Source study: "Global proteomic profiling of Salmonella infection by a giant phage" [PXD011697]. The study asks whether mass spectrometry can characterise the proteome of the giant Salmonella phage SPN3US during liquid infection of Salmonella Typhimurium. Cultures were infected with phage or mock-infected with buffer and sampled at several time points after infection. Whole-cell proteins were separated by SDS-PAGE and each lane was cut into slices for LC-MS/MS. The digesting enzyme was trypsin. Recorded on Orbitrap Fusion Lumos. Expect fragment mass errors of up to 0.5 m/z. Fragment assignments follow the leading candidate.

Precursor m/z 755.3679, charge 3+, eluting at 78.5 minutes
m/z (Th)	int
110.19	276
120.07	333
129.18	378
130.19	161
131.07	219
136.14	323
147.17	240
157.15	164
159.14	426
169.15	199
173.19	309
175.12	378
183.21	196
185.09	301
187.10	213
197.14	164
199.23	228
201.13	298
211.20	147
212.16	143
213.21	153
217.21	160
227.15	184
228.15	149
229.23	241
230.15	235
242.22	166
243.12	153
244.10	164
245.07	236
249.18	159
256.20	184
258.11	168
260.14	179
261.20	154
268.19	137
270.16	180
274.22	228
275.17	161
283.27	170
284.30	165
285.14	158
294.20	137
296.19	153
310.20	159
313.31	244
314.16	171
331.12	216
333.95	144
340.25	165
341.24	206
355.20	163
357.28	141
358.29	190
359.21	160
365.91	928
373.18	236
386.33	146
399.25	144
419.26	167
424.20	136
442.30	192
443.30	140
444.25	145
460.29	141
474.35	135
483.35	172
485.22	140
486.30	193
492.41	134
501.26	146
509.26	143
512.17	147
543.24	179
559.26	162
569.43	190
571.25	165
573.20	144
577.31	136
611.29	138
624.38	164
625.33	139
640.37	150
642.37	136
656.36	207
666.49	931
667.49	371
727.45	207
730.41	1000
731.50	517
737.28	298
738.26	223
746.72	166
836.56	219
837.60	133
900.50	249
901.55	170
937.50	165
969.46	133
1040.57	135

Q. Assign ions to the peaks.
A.
- a2, 131.07
- y1-H2O, 157.15
- b2, 159.14
- y1, 175.12
- y2-H2O, 256.20
- y2, 274.22
- b4, 331.12
- y3-H2O, 355.20
- y6 2+, 365.91
- y3, 373.18
- y4, 486.30
- b6-H2O, 559.26
- b6, 577.31
- y6, 730.41
- y6 13C, 731.50
- y8, 900.50
- y8 13C, 901.55

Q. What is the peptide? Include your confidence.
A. SAATMDVQSAADDTGLPM[Oxidation]LVVR
Estimated confidence: secure

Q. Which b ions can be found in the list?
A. b2, b4 and b6.

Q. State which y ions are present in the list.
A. y1, y2, y3, y4, y6 and y8.

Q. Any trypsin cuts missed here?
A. There are none.